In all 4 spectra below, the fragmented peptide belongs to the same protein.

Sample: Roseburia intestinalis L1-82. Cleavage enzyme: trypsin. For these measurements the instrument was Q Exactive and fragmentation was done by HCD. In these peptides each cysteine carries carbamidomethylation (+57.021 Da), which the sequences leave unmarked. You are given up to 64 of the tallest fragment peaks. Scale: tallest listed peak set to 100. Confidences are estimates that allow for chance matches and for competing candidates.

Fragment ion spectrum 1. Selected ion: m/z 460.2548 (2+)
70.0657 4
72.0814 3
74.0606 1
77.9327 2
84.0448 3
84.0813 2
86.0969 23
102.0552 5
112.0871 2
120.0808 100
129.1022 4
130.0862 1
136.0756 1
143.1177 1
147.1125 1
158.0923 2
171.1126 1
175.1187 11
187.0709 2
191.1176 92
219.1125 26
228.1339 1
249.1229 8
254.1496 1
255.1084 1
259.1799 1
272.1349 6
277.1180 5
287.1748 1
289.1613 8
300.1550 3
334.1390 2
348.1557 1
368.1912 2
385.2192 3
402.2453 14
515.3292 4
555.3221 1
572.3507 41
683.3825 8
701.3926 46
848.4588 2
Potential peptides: {"AFEGLLNR": "99%"}
Matched peaks:
mz,ion
84.0448,imm E-H2O
86.0969,imm L/I
102.0552,imm E
112.0871,imm R-NH3
120.0808,imm F
143.1177,int GL-CO
158.0923,y1-NH3
171.1126,int GL
175.1187,y1
187.0709,int EG
191.1176,a2
219.1125,b2
228.1339,int LN
249.1229,int FE-CO
272.1349,y2-NH3
277.1180,int FE
289.1613,y2
300.1550,int EGL
334.1390,int FEG
348.1557,b3
385.2192,y3-NH3
402.2453,y3
515.3292,y4
555.3221,y5-NH3
572.3507,y5
683.3825,y6-H2O
701.3926,y6
848.4588,y7

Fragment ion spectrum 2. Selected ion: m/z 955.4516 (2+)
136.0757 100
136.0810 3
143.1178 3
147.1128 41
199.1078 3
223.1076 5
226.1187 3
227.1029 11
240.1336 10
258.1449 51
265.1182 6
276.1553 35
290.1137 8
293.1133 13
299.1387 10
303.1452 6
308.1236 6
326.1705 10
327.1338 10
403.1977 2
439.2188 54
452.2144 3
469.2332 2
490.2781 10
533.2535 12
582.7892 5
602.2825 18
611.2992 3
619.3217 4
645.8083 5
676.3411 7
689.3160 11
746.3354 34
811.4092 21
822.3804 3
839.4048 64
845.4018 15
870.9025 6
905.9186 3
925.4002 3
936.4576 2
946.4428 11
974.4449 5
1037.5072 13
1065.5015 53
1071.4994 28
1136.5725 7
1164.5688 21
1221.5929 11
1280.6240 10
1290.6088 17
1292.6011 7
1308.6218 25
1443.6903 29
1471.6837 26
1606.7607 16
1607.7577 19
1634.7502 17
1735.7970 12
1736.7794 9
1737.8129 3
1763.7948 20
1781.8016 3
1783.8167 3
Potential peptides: {"VAYREGYPEVGSYYEK": "99%"}
Matched peaks:
mz,ion
136.0757,imm Y
143.1178,a2
147.1128,y1
199.1078,int PE-CO
227.1029,int PE
258.1449,y2-H2O
265.1182,int YE-CO
276.1553,y2
290.1137,int GSY-H2O
293.1133,int YE
299.1387,int YY-CO
308.1236,int GSY
326.1705,int PEV
327.1338,int YY
439.2188,y3
490.2781,b4
533.2535,b9++
582.7892,b10++
602.2825,y4
611.2992,b11++
619.3217,b5
645.8083,b12-H2O++
676.3411,b6
689.3160,y5
746.3354,y6
811.4092,a7
822.3804,b7-NH3
839.4048,b7
845.4018,y7
905.9186,y15++
936.4576,b8
946.4428,parent-H2O++
974.4449,y8
1037.5072,a9
1065.5015,b9
1071.4994,y9
1136.5725,a10
1164.5688,b10
1221.5929,b11
1280.6240,a12
1290.6088,b12-H2O
1308.6218,b12
1443.6903,a13
1471.6837,b13
1606.7607,a14
1607.7577,a14 isotope
1634.7502,b14
1735.7970,a15
1763.7948,b15

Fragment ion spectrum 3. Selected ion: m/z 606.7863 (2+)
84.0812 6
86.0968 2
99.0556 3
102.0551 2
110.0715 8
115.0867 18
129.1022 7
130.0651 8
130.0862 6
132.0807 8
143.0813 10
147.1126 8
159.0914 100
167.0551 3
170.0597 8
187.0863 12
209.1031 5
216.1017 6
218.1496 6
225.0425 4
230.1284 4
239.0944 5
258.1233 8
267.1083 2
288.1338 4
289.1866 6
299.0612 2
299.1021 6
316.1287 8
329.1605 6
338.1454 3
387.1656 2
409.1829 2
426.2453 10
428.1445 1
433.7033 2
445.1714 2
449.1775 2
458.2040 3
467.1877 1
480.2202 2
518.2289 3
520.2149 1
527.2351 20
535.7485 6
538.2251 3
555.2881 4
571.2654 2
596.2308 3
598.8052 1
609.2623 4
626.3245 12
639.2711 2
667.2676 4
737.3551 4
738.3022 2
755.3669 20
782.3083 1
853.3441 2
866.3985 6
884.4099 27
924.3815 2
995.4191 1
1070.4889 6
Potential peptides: {"AAWEEAEHAAK": "99%"}
Matched peaks:
mz,ion
84.0812,imm K-NH3
102.0551,imm E
110.0715,imm H
115.0867,a2
129.1022,y1-H2O
130.0862,y1-NH3
143.0813,b2
147.1126,y1
159.0914,imm W
209.1031,int HA
218.1496,y2
230.1284,int AW-CO
258.1233,int AW
267.1083,int EH
288.1338,int WE-CO
289.1866,y3
316.1287,int WE
329.1605,b3
338.1454,int AEH
387.1656,int AWE
409.1829,int AEHA
426.2453,y4
433.7033,y8-H2O++
445.1714,int WEE
458.2040,b4
467.1877,int EAEH
527.2351,y9-NH3++
535.7485,y9++
555.2881,y5
571.2654,y10++
626.3245,y6
737.3551,y7-H2O
755.3669,y7
866.3985,y8-H2O
884.4099,y8
924.3815,b8
995.4191,b9
1070.4889,y9

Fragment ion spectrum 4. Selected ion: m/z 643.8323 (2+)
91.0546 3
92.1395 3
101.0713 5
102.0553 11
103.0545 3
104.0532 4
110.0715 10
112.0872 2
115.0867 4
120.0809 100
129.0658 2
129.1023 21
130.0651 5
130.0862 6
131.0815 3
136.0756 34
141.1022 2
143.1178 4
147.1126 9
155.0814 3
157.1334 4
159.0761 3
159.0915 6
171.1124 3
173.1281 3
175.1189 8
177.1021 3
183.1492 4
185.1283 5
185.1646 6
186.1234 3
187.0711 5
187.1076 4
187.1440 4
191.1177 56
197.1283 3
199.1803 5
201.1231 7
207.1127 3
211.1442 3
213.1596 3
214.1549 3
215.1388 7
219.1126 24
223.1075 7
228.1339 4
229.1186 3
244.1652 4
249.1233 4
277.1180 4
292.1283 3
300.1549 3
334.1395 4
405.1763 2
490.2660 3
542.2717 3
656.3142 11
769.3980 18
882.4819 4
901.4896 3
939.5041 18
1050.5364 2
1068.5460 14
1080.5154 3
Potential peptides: {"AFEGLLNRYFG": "99%"}
Matched peaks:
mz,ion
102.0553,imm E
112.0872,imm R-NH3
120.0809,imm F
136.0756,imm Y
143.1178,int GL-CO
159.0761,int EG-CO
171.1124,int GL
187.0711,int EG
191.1177,a2
219.1126,b2
223.1075,y2
228.1339,int LN
249.1233,int FE-CO
277.1180,int FE
300.1549,int EGL
334.1395,int FEG
405.1763,b4
542.2717,y4
656.3142,y5
769.3980,y6
882.4819,y7
901.4896,b8
939.5041,y8
1050.5364,y9-H2O
1068.5460,y9

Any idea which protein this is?
Reverse rubrerythrin-1 (rbr3A, C7GAM0).

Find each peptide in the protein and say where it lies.
VAYREGYPEVGSYYEK (81-96), AAWEEAEHAAK (97-107), AFEGLLNR (170-177), AFEGLLNRYFG (170-180).

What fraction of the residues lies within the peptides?
38 of 180 residues (21%).